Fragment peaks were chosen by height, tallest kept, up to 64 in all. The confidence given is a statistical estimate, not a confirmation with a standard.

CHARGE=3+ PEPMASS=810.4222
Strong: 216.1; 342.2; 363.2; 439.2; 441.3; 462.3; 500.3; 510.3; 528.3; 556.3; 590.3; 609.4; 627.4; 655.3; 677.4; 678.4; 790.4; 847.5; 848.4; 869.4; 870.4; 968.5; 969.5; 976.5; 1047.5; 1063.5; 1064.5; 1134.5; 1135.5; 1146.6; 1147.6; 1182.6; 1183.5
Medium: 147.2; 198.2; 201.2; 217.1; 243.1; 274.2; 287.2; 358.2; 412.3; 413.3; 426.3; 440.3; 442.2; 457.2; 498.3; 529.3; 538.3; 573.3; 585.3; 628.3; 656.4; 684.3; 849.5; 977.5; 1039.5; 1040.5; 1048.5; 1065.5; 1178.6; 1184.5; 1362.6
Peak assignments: 147.2 (y1), 363.2 (y3), 462.3 (y4), 590.3 (y5), 677.4 (y6), 790.4 (y7), 847.5 (y8), 976.5 (y9), 1063.5 (y10), 1134.5 (y11), 1362.6 (y13), 216.1 (b3), 287.2 (b4), 358.2 (b5), 528.3 (b7), 627.4 (b8), 684.3 (b9), 869.4 (b11), 968.5 (b12), 1182.6 (b14), 573.3 (y5-NH3), 510.3 (b7-H2O), 609.4 (b8-H2O), 500.3 (a7), 529.3 (b7 M+1), 628.3 (b8 M+1), 678.4 (y6 M+1), 848.4 (y8 M+1), 870.4 (b11 M+1), 969.5 (b12 M+1), 1064.5 (y10 M+1), 1183.5 (b14 M+1)
Shortlist: {"ASGAAGLVGGQVVDLASEGISQVSEK": 0.99}
Mods: none; Elemental formula: C102H173N29O39; Matched intensity: 65%; Backbone bonds with an ion: 20 of 25; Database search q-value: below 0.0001; Protein match: dimethylallyltranstransferase (Tery_4173, Q10X45); Order not fixed by the main ion series: A1-G3, G6-L7, G10-Q11, S24-E25

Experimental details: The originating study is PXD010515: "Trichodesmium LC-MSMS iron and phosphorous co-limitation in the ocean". Sample from Trichodesmium erythraeum IMS101. Proteins extracted, embedded in polyacrylamide tube gel, reduced, alkylated, trypsin digested, peptides extracted; label-free LC-MS/MS on Orbitrap Fusion. Experimental condition: strain: IMS101. Proteolysis: trypsin. Which instrument? Orbitrap Fusion. Fragment tolerance: 0.5 m/z.